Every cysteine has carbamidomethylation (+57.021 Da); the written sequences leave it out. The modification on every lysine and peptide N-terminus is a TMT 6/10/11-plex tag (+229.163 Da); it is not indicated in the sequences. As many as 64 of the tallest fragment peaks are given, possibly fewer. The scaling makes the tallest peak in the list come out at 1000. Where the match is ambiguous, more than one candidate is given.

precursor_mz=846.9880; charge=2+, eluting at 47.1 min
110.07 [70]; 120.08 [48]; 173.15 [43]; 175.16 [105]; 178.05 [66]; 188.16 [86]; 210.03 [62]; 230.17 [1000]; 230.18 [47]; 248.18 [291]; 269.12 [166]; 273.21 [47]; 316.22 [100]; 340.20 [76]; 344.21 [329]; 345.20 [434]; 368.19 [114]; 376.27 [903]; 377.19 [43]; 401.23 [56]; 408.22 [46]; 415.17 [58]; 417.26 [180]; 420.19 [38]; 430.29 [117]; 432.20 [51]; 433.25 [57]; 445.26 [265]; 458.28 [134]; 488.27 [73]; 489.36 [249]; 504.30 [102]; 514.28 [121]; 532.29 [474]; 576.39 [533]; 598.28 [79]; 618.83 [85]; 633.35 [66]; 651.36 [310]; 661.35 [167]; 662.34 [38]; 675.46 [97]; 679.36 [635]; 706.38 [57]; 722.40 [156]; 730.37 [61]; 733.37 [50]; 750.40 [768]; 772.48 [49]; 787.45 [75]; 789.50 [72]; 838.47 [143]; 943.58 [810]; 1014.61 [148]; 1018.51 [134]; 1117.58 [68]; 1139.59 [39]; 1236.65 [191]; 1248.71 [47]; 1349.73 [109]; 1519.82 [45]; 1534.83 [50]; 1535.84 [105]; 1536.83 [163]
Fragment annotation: 120.08 -> F immonium, 230.17 -> whole tag, 269.12 -> int. PGN, 316.22 -> a1, 344.21 -> b1, 368.19 -> int. PGNV, 376.27 -> y1, 417.26 -> a2, 445.26 -> b2, 489.36 -> y2, 504.30 -> a3, 514.28 -> b3-18, 532.29 -> b3, 576.39 -> y3, 651.36 -> a4, 661.35 -> b4-18, 675.46 -> y4, 679.36 -> b4, 722.40 -> a5, 733.37 -> b5-17, 750.40 -> b5, 772.48 -> y5-17, 789.50 -> y5, 838.47 -> precursor-17^2+, 943.58 -> y7, 1014.61 -> y8, 1018.51 -> b8, 1117.58 -> b9, 1248.71 -> y10
Proposed peptide: NTSFAPGNVSIK
Confidence: 0.99
Could also be: -
Elemental formula: C70[13C]8H127N17[15N]2O22
Monoisotopic mass: 1691.9612 Da
Bond coverage: 10 of 11
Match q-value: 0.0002
Observed mass: 1691.961 Da
Residues whose order the peaks leave open: P6-G7
Probable second peptide in the scan: DIPPNVVAAGVPCR [z=2] - 432.20 -> y3, 458.28 -> b2, 730.37 -> y7, 1139.59 -> y11, 1236.65 -> y12, 1349.73 -> y13

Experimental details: Enzymatic digestion was performed using trypsin.